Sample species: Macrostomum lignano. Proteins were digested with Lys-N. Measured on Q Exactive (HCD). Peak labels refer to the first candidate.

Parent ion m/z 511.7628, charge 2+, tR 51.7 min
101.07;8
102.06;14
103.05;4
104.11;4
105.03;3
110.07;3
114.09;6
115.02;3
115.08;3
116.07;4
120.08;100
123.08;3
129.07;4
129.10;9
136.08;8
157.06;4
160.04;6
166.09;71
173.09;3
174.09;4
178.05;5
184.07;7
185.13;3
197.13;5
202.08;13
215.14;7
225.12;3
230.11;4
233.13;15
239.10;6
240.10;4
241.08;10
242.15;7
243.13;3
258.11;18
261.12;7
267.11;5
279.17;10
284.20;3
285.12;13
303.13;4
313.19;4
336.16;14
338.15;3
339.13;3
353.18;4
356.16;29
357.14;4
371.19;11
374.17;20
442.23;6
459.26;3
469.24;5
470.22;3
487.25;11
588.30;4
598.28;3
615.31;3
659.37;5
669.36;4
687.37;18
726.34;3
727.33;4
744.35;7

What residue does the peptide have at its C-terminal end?
Phenylalanine [F].

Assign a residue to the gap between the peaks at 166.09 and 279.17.
The gap equals 113.08 and corresponds to leucine or isoleucine (L/I), which has a residue mass of 113.08.

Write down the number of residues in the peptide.
9 residues in total.

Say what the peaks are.
imm(F) = 120.08, y1 = 166.09, b4-H2O = 356.16, b4 = 374.17, internal QE = 258.11, imm(E) = 102.06, b3-H2O = 285.12, b2 = 202.08, internal IQE = 371.19, b5 = 487.25, y2 = 279.17, imm(Q) = 101.07, b2-H2O = 184.07, internal EL-CO = 215.14, b7 = 744.35, internal IQ = 242.15, internal AIQE = 442.23, b5-H2O = 469.24, internal AIQ = 313.19, internal QE-H2O = 240.10, a2 = 174.09, b4-NH3 = 357.14, b3 = 303.13, internal QE-CO = 230.11, internal IQE-H2O = 353.18, b7-NH3 = 727.33, b6 = 615.31, internal EL = 243.13, b5-NH3 = 470.22, internal EL-H2O = 225.12, b7-H2O = 726.34, a5 = 459.26, internal TA = 173.09, internal AI = 185.13, b6-NH3 = 598.28

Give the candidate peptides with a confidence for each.
NSTAIQELF
Probability correct: 99%
Other contenders: none found

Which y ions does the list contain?
y1 and y2.

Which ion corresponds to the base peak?
Ion: imm(F). m/z: 120.08. Corresponds to the immonium ion of phenylalanine.